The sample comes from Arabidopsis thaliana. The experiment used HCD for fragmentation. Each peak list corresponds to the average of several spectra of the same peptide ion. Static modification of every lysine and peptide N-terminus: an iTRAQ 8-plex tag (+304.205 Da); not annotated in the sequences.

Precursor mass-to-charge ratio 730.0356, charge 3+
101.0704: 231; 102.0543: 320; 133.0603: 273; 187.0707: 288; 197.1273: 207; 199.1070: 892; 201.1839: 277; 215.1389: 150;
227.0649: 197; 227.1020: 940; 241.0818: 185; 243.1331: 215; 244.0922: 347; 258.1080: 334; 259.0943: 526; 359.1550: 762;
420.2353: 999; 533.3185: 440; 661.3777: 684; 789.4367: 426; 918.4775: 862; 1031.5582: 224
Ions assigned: 101.07 immonium Q, 102.05 immonium E, 133.06 y1, 187.07 int(EG), 199.11 int(PE-CO), 215.14 int(EI-CO), 227.10 int(PE), 243.13 int(EI), 244.09 y2-H2O, 258.11 int(QE), 359.16 y3, 420.24 b1, 533.32 b2, 661.38 b3, 789.44 b4, 918.48 b5, 1031.56 b6
Sequence: DLQQEIQEGEIEIPEN - 99%
Mods: only the fixed ones
Backbone bonds with an ion: 8 of 15
Order not shown by the fragments: Q7-I13, P14-E15